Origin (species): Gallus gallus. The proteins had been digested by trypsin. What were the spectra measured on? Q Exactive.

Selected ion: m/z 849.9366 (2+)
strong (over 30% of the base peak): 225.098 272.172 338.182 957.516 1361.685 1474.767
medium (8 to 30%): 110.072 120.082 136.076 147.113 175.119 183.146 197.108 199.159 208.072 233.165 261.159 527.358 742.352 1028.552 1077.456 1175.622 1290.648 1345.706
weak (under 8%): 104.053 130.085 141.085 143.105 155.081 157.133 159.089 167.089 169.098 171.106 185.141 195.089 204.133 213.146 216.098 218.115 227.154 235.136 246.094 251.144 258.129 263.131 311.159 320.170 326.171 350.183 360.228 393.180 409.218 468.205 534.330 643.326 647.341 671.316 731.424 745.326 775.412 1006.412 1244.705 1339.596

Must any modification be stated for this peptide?
None to report.

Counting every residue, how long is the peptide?
Peptide length = 15 residues.

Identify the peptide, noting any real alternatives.
SHIADFAPEVAWVTR - confident, 99%

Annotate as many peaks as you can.
b2 (225.098), y12 (1361.685), y8 (957.516), b3 (338.182), y13 (1474.767), y10 (1175.622), y11 (1290.648), y9 (1028.552), imm. F (120.082), imm. H (110.072), y1 (175.119), b7 (742.352), b6 (671.316), b4 (409.218), internal-PEV (326.171), y6 (731.424), b3-H2O (320.170), internal-AP (169.098)

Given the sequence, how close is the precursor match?
The calculated value is m/z 849.9336, and the resulting error is +3.6 ppm.

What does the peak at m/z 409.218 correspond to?
m/z 409.218 is identified as b4, representing the first 4 residues (SHIA), charge 1+.

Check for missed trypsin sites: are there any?
No, none.